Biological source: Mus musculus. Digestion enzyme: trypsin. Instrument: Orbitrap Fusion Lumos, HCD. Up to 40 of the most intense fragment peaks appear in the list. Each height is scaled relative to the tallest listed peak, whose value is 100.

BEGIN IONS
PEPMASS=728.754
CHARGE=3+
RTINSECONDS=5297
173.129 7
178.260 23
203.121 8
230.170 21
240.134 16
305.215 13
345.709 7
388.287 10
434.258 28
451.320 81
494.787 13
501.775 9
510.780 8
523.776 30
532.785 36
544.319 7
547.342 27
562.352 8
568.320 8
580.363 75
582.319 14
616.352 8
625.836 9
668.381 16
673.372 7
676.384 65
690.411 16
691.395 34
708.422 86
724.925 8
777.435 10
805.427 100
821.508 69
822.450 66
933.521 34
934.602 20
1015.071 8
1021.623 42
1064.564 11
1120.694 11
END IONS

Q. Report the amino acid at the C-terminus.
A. K, lysine.

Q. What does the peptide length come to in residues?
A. Peptide length = 13 residues.

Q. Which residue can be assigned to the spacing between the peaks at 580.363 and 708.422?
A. The observed gap, 128.059, agrees with the residue mass of glutamine (Q), 128.059.

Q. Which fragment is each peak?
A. tag ion 305.215; y3-H2O²⁺ 345.709; y1 451.320; b6-H2O²⁺ 523.776; b6²⁺ 532.785; y2-H2O 562.352; y2 580.363; b7²⁺ 582.319; b8²⁺ 625.836; b9-H2O²⁺ 673.372; y3-H2O 690.411; y3-NH3 691.395; y3 708.422; y4 821.508; b5 933.521; y6 1021.623; b6 1064.564; y7 1120.694

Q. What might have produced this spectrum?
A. ELEEK[TMTpro]MVSLLQEK[TMTpro]
ID confidence: firm, 99%